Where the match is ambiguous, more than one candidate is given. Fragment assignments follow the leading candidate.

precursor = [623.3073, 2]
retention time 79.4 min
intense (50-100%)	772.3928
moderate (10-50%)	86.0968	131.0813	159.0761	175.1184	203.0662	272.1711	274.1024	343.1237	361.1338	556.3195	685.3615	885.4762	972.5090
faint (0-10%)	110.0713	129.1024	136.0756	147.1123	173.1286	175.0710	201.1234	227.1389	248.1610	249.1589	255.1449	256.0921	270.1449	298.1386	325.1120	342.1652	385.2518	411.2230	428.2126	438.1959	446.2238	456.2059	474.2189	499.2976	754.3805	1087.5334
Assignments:
| m/z | ion |
|---|---|
| 175.1184 | y1+ |
| 272.1711 | y2+ |
| 385.2518 | y3+ |
| 499.2976 | y4+ |
| 556.3195 | y5+ |
| 685.3615 | y6+ |
| 772.3928 | y7+ |
| 885.4762 | y8+ |
| 972.5090 | y9+ |
| 1087.5334 | y10+ |
| 159.0761 | b2+ |
| 274.1024 | b3+ |
| 361.1338 | b4+ |
| 474.2189 | b5+ |
| 255.1449 | y2-NH3+ |
| 754.3805 | y7-H2O+ |
| 256.0921 | b3-H2O+ |
| 343.1237 | b4-H2O+ |
| 456.2059 | b5-H2O+ |
| 131.0813 | a2+ |
| 446.2238 | a5+ |
| 173.1286 | internal SL-CO |
| 175.0710 | internal DS-CO |
| 201.1234 | internal SL |
| 203.0662 | internal DS |
| 86.0968 | immonium L/I |
Proposed peptide: SADSLSEGNIPR, 0.99
PTMs: none; Monoisotopic mass: 1244.5997 Da; Mass error: +0.3 ppm; Bonds covered: 10 of 11; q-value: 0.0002; Neutral mass: 1244.600 Da

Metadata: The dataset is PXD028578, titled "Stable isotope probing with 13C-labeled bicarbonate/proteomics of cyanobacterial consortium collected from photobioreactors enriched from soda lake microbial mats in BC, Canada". Species: Phormidium sp. OSCR. Protease for the digest: trypsin. Spectra from Q Exactive, fragmentation method HCD.